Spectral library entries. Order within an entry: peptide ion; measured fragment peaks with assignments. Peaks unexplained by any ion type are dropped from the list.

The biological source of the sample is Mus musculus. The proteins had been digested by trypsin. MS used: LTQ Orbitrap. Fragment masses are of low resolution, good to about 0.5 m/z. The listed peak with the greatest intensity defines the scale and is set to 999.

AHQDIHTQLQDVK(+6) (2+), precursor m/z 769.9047
252.3 = 233 (y(2))
452.2 = 264 (b(4))
565.2 = 386 (b(5))
608.5 = 194 (y(5))
644.2 = 715 (b(11)++)
665.9 = 338 (y(11)++)
693.9 = 832 (b(12)++)
702.3 = 428 (b(6))
736.5 = 151 (y(6))
761.0 = 728 (p-H2O++)
837.5 = 368 (y(7))
974.5 = 596 (y(8))
1044.4 = 167 (b(9))
1087.5 = 421 (y(9))
1172.5 = 177 (b(10))
1202.6 = 281 (y(10))
1269.5 = 185 (b(11)-H2O)
1287.4 = 999 (b(11))
1288.6 = 199 (b(11) isotope)
1313.6 = 320 (y(11)-NH3)
1330.6 = 300 (y(11))
Confidence: secure

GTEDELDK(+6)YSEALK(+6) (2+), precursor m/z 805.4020
337.2 = 132 (y(3))
553.1 = 162 (y(5))
604.2 = 211 (y(10)++)
627.1 = 138 (b(6)-H2O)
662.0 = 370 (y(11)++)
716.3 = 372 (y(6))
717.4 = 156 (y(6) isotope)
726.3 = 208 (y(12)++)
742.1 = 202 (b(7)-H2O)
760.2 = 144 (b(7))
796.1 = 999 (p-H2O++)
850.6 = 304 (y(7))
965.5 = 373 (y(8))
1057.3 = 146 (b(9))
1078.4 = 203 (y(9))
1207.7 = 107 (y(10))
1255.4 = 81 (b(11)-H2O)
1273.4 = 123 (b(11))
1344.5 = 199 (b(12))
1439.6 = 106 (b(13)-H2O)
1457.3 = 259 (b(13))
Confidence: secure

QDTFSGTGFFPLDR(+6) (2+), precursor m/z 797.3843
474.9 = 118 (b(4)-NH3)
506.2 = 999 (y(4))
507.3 = 273 (y(4) isotope)
653.2 = 580 (y(5))
666.9 = 142 (y(12)-H2O++)
788.3 = 911 (p-H2O++)
857.2 = 249 (y(7))
923.3 = 212 (b(9)-H2O)
924.4 = 119 (b(9)-H2O isotope)
1015.5 = 186 (y(9))
1070.4 = 374 (b(10)-H2O)
1088.3 = 139 (b(10))
1102.6 = 266 (y(10))
1249.6 = 122 (y(11))
1350.8 = 122 (y(12))
Confidence: secure

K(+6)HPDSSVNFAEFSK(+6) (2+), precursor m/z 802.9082
667.2 = 119 (y(12)++)
726.8 = 768 (b(13)++ or y(13)-H2O++)
735.8 = 999 (y(13)++)
757.4 = 99 (b(7))
1121.6 = 133 (y(10))
1236.5 = 130 (y(11))
1333.6 = 812 (y(12))
1334.7 = 71 (y(12) isotope)
Confidence: secure

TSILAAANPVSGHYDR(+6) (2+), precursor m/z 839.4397
459.2 = 76 (y(3))
539.3 = 68 (b(6)-H2O)
596.3 = 89 (y(4))
610.2 = 108 (b(7)-H2O)
632.5 = 120 (y(12)++)
653.1 = 225 (y(5))
654.2 = 83 (y(5) isotope)
688.7 = 75 (y(13)++)
724.3 = 49 (b(8)-H2O)
725.1 = 152 (b(8)-NH3)
726.2 = 56 (b(8)-NH3 isotope)
740.2 = 300 (y(6))
741.3 = 69 (y(6) isotope)
745.3 = 49 (y(14)++)
830.6 = 148 (p-H2O++)
936.3 = 999 (y(8))
937.3 = 519 (y(8) isotope)
1050.3 = 576 (y(9))
1051.3 = 311 (y(9) isotope)
1121.4 = 392 (y(10))
1122.4 = 254 (y(10) isotope)
1192.5 = 302 (y(11))
1193.4 = 265 (y(11) isotope)
1263.3 = 171 (y(12))
1497.5 = 44 (b(15))
Confidence: secure

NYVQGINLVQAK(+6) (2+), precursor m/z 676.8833
278.1 = 171 (b(2))
352.3 = 173 (y(3))
377.4 = 321 (b(3))
451.4 = 91 (y(4))
538.3 = 159 (y(10)++)
658.4 = 999 (b(6)-NH3)
848.4 = 487 (y(8))
902.5 = 141 (b(8))
976.6 = 608 (y(9))
1001.5 = 217 (b(9))
1075.6 = 338 (y(10))
1129.5 = 108 (b(10))
Confidence: secure